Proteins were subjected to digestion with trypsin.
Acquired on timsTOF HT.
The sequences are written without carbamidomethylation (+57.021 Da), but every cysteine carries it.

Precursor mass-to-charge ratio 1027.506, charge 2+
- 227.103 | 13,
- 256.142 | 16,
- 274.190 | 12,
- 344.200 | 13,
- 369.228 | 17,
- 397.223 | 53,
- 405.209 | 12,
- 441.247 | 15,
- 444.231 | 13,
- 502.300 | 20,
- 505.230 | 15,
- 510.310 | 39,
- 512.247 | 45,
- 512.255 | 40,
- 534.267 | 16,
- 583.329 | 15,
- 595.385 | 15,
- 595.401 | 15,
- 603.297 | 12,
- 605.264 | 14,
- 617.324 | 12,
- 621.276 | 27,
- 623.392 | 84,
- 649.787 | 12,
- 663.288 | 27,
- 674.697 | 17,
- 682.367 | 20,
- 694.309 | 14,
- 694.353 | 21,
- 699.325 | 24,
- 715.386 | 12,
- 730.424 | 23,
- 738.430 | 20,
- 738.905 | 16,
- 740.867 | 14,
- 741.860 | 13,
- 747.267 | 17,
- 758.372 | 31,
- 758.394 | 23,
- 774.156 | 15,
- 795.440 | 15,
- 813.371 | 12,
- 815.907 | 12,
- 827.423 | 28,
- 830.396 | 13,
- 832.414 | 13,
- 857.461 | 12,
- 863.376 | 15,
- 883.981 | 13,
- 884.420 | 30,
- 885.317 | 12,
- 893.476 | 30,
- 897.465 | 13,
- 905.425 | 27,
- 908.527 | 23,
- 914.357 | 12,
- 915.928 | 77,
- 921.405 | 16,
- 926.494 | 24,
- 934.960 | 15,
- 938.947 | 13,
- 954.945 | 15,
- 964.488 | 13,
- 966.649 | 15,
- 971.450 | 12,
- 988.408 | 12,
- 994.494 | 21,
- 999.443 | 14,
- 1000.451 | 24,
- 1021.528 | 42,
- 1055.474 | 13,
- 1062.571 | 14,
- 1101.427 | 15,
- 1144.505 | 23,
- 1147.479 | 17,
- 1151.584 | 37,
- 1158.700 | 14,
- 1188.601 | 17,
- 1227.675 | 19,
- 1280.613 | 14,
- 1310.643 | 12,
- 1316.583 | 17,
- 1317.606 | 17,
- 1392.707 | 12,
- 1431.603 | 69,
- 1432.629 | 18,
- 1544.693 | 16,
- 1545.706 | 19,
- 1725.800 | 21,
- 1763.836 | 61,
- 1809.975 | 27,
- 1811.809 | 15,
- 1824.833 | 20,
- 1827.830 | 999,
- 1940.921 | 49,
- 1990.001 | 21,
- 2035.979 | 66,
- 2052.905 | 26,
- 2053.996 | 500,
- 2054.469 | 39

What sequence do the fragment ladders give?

Precursor m/z 1027.506, charge 2+, neutral mass 2052.997 Da.

The y series goes from the C-terminus, and its starting value is water plus a proton (19.018):
y? 441.247: +422.229 = a stretch that the mass alone does not identify
y? 699.325: +258.078 = possibly E + E
y? 813.371: +114.046 = N
y? 884.420: +71.049 = A
y? 999.443: +115.023 = D
y? 1316.583: +317.140 = a stretch that the mass alone does not identify
y? 1431.603: +115.020 = D
y? 1544.693: +113.090 = L/I
y? 1827.830: +283.137 = tentatively P + W, order unknown
y? 1940.921: +113.091 = L/I
What is left from the last y ion to MH+: 113.08 = L/I

Take a proton (1.007) as the start and read the b series from the N-terminus:
b? 510.310: +509.303 = a stretch that the mass alone does not identify
b? 623.392: +113.082 = L/I
b? 738.430: +115.038 = D
b? 795.440: +57.010 = G
b? 908.527: +113.087 = L/I

Joining the ladders at b 908.527 and y 999.443: 147.04 = M(+15.99)

These singly charged ions give only part of the sequence: LL[283.137]LDGLM(ox)DAN[258.078][422.229]. L = Leu or Ile.

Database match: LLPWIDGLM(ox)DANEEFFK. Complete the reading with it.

Gap 283.137 -> PW (283.132)
Gap 258.078 -> EE (258.085)
Gap 422.229 -> FFK (422.232)
Calculated mass 2052.987 Da; observed 2052.997 Da.

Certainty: 0.99
Marked peaks: 397.223: internal-LPW, 441.247: y3, 510.310: b4, 512.247: internal-PWID, 595.401: a5, 621.276: y10-H2O^2+, 623.392: b5, 649.787: y11-H2O^2+, 699.325: y5, 738.430: b6, 795.440: b7, 813.371: y6, 884.420: y7, 905.425: y15-H2O^2+, 908.527: b8, 999.443: y8, 1316.583: y11, 1431.603: y12, 1544.693: y13, 1545.706: y13 isotope, 1763.836: y15-CH4SO, 1827.830: y15, 1940.921: y16, 2053.996: precursor